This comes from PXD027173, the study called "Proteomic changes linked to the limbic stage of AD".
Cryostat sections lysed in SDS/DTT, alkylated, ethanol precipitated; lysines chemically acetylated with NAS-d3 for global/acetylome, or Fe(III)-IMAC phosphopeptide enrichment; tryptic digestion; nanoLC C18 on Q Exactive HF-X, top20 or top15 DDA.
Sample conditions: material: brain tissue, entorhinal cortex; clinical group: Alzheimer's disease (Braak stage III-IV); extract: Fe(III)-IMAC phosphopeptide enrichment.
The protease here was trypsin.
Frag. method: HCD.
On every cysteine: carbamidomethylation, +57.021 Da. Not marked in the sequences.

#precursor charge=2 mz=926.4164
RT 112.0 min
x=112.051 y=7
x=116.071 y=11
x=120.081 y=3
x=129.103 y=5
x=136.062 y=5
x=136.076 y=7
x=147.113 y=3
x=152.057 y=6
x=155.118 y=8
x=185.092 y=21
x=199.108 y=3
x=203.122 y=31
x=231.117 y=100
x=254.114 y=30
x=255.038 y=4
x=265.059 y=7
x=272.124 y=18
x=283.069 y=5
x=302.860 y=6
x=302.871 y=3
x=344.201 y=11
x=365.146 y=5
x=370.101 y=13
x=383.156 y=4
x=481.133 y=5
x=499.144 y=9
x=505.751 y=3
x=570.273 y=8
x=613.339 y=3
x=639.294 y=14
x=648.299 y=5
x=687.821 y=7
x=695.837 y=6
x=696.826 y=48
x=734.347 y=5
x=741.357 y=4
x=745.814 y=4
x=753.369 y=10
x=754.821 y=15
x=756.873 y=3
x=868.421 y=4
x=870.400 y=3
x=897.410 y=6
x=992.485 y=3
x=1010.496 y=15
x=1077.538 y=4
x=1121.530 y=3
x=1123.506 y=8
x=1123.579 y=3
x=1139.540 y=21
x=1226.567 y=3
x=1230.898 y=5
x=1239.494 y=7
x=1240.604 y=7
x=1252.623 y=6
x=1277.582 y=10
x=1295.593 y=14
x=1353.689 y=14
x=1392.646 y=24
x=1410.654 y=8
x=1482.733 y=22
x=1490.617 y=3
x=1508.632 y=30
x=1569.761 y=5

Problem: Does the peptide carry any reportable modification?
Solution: Yes, modified as follows: phosphorylation on S15.

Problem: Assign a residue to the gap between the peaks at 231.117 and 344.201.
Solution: Observed difference: 113.084. Matching residue: leucine or isoleucine (L/I). Residue mass: 113.084.

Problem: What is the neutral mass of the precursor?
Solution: 1850.818 Da, from (m/z − 1.00728) × 2.

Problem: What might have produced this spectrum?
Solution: VMIPTAPHTEYIESS[+79.9663]P (prob. 0.99)

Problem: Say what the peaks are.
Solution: 116.071 [y1] | 136.076 [imm(Y)] | 185.092 [y2-H3PO4] | 199.108 [int. PT] | 203.122 [a2] | 231.117 [b2] | 255.038 [int. SS[+79.9663]] | 265.059 [y2-H2O] | 272.124 [y3-H3PO4] | 283.069 [y2] | 344.201 [b3] | 370.101 [y3] | 481.133 [y4-H2O] | 499.144 [y4] | 613.339 [b6] | 741.357 [int. PHTEYI] | 745.814 [y13-H2O²⁺] | 754.821 [y13²⁺] | 1077.538 [b10] | 1239.494 [y10] | 1240.604 [b11] | 1353.689 [b12] | 1410.654 [y13-H3PO4] | 1482.733 [b13] | 1490.617 [y13-H2O] | 1508.632 [y13] | 1569.761 [b14]

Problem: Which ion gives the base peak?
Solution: At m/z 231.117: b2, corresponding to the first 2 residues (VM), charge 1+.

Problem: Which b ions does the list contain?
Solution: b2, b3, b6, b10, b11, b12, b13 and b14.